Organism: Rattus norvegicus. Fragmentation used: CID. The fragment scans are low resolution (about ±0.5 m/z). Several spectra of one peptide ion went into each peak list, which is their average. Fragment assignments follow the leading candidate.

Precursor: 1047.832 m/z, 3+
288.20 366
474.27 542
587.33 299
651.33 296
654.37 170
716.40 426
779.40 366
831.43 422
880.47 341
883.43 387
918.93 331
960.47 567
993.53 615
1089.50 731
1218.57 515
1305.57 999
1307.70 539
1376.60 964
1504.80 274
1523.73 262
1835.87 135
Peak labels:
y2 288.20
y4 474.27
y5 587.33
y6 716.40
y7 831.43
y8 960.47
y9 1089.50
y10 1218.57
y11 1305.57
y12 1376.60
y13 1504.80
b6 651.33
b7 779.40
b8 880.47
b9 993.53
b12 1307.70
b12++ 654.37
b14 1523.73
b16++ 883.43
b17++ 918.93
Putative IDs:
1. IAESHLQTISNLSENQASEEEDELGELR 99%
Molecular formula: C129H209N37O54; Calculated mass: 3140.4746 Da; Matched intensity: 99%; From protein: Protein phosphatase 1 regulatory subunit 1B (Ppp1r1b, Q6J4I0)